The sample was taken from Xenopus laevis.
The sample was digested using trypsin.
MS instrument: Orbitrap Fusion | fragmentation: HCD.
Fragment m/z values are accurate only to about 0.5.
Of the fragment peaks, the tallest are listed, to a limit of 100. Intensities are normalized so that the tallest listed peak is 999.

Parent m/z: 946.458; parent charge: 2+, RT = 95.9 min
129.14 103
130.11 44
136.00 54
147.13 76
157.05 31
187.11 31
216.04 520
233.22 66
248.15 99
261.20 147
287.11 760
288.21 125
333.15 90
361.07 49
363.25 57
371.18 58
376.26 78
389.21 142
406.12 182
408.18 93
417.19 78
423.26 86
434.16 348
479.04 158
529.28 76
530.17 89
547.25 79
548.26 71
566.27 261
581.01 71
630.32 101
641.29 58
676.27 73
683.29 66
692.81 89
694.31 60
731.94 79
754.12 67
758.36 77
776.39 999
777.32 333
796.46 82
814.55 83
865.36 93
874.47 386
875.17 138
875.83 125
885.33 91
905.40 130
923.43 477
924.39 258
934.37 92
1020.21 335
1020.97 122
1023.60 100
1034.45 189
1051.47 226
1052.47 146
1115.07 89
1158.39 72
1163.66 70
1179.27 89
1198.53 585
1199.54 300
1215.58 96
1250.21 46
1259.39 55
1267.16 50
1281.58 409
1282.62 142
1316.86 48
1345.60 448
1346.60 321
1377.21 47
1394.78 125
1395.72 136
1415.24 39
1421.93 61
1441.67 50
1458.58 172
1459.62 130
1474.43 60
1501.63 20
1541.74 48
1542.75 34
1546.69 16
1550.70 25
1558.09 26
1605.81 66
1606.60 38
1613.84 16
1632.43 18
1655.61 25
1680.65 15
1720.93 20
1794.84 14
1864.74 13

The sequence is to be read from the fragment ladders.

The precursor ion at m/z 946.458 carries charge 2+, so its neutral mass is 1890.901 Da.

y ladder as read from the C-terminus, with water plus a proton (19.018) as the base:
y1 147.13: +128.11 = K/Q
y2 248.15: +101.02 = T
y ion 376.26: +128.11 = perhaps K/Q, or A + G (order unknown)
y ion 479.04: +102.78 = C
y ion 566.27: +87.23 = S
y ion 776.39: +210.12 = perhaps L/I + P (order unknown)
y ion 923.43: +147.04 = F
y ion 1051.47: +128.04 = K/Q
y ion 1198.53: +147.06 = F
y ion 1345.60: +147.07 = maybe F, or M(+15.99)
y ion 1458.58: +112.98 = L/I
y ion 1605.81: +147.23 = F
Difference between MH+ and the last y ion: 286.10 = a gap (residues unknown)

b ladder, read from the N-terminal end, beginning with a proton (1.007):
b2 216.04: +215.03 = perhaps K/Q + S, or N + T (order unknown)
b3 287.11: +71.07 = A
b4 434.16: +147.05 = F
b5 547.25: +113.09 = L/I
b6 694.31: +147.06 = maybe F, or M(+15.99)

Putting the steps together: {215.03}AFL{147.06}F(K/Q)F{210.12}SC{128.11}T(K/Q). This is not a full sequence. L is written for L/I.

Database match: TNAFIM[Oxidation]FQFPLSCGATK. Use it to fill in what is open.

- TN: calculated 215.091, observed 215.03
- M[Oxidation]: calculated 147.035, observed 147.06
- PL: calculated 210.137, observed 210.12
- GA: calculated 128.059, observed 128.11
The whole peptide comes to 1890.901 Da, against 1890.901 measured.

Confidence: high, 99%
Peak labels:
y1-H2O 129.14
y1 147.13
b2 216.04
y2 248.15
b3 287.11
y4 376.26
a4 406.12
b4-NH3 417.19
b4 434.16
y5 479.04
b5-H2O 529.28
b5-NH3 530.17
b5 547.25
y6 566.27
b6-H2O 676.27
b6 694.31
y8-H2O 758.36
y8 776.39
y8 iso1 777.32
y9-H2O 905.40
y9 923.43
y9 iso1 924.39
y10-NH3 1034.45
y10 1051.47
y10 iso1 1052.47
y11 1198.53
y11 iso1 1199.54
y12 1345.60
y12 iso1 1346.60
b12-H2O 1395.72
y13-NH3 1441.67
y13 1458.58
y13 iso1 1459.62
y14 1605.81